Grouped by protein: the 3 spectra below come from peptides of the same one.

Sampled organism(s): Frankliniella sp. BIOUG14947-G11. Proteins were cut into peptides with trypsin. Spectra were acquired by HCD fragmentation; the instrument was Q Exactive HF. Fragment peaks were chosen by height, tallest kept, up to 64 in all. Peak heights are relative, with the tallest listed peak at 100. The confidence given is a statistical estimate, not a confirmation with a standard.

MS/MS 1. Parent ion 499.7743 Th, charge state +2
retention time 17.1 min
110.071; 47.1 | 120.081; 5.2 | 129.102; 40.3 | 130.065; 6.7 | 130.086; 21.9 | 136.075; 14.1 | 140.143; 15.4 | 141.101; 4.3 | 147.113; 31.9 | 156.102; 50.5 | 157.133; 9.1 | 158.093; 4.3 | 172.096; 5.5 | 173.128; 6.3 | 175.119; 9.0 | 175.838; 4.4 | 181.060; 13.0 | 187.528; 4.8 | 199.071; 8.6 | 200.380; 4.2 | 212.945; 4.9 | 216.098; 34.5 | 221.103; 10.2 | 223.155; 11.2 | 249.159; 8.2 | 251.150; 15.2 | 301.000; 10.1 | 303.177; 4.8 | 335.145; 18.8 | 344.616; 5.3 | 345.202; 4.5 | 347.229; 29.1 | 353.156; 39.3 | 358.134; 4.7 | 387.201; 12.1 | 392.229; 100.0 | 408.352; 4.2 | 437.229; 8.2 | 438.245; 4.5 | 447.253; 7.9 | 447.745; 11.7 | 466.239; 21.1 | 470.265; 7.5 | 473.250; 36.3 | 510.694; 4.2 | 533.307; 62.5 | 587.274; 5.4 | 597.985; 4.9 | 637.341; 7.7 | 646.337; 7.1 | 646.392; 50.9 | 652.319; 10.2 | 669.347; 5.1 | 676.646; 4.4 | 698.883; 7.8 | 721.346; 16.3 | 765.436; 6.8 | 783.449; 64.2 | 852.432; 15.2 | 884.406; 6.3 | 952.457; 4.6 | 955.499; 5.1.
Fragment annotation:
147.113 y1
347.229 y2
533.307 y3
646.392 y4
783.449 y5
392.229 y5++
216.098 b2
353.156 b3
466.239 b4
652.319 b5
852.432 b6
129.102 y1-H2O
130.086 y1-NH3
447.745 y6-NH3++
199.071 b2-NH3
335.145 b3-H2O
438.245 a4
223.155 int HL-CO
251.150 int HL
387.201 int WK(lac)
437.229 int HLW
637.341 int HLWK(lac)
110.071 H immonium
Proposed peptide: SQHLWK(lac)K
Certainty: high

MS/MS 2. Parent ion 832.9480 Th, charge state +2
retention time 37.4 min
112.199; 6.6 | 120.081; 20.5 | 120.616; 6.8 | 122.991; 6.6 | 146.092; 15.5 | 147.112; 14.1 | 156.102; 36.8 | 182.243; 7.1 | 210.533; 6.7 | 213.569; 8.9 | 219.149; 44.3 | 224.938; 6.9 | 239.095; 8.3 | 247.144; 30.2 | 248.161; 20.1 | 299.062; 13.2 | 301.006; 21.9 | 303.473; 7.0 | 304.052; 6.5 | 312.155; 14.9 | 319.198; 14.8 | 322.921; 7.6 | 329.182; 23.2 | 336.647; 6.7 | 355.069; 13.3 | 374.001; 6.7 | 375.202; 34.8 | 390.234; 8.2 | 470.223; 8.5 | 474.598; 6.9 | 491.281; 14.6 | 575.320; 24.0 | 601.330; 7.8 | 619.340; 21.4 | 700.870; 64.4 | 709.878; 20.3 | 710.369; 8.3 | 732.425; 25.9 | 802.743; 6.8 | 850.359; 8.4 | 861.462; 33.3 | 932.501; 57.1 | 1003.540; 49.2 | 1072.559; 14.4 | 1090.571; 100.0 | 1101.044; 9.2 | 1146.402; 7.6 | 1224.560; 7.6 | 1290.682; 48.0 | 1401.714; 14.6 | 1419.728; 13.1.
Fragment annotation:
147.112 y1
248.161 y2
319.198 y3
390.234 y4
491.281 y5
619.340 y6
732.425 y7
861.462 y8
932.501 y9
1003.540 y10
1090.571 y11
1290.682 y12
709.878 y13++
247.144 b2
375.202 b3
575.320 b4
601.330 y6-H2O
1072.559 y11-H2O
1401.714 y13-NH3
219.149 a2
329.182 int QK(lac)
120.081 F immonium
Proposed peptide: FVQK(lac)SAAELQTAATK
Certainty: high

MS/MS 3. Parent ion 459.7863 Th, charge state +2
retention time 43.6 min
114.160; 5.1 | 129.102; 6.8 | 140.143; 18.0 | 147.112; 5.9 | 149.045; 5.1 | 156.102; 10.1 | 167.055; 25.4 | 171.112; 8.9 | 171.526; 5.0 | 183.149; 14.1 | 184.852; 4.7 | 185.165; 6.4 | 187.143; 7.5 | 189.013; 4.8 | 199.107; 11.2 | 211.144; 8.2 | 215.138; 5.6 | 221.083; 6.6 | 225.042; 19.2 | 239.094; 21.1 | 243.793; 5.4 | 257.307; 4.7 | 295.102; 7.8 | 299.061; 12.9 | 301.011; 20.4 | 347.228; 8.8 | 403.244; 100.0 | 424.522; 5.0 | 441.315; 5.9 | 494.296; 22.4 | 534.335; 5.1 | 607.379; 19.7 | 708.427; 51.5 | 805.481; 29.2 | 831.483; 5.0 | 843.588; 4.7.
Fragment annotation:
147.112 y1
347.228 y2
494.296 y3
607.379 y4
708.427 y5
805.481 y6
403.244 y6++
211.144 b2
129.102 y1-H2O
183.149 a2
171.112 int PT-CO
187.143 int TI-CO
199.107 int PT
215.138 int TI
Proposed peptide: LPTIFK(lac)K
Certainty: high

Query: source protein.
3-ketoacyl-CoA thiolase, mitochondrial (LOC113207220, A0A6J1SEL8, Frankliniella occidentalis).

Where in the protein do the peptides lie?
FVQKSAAELQTAATK (25-39), SQHLWKK (188-194), LPTIFKK (237-243).

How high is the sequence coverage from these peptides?
Out of 398 residues, 29; that is 7%.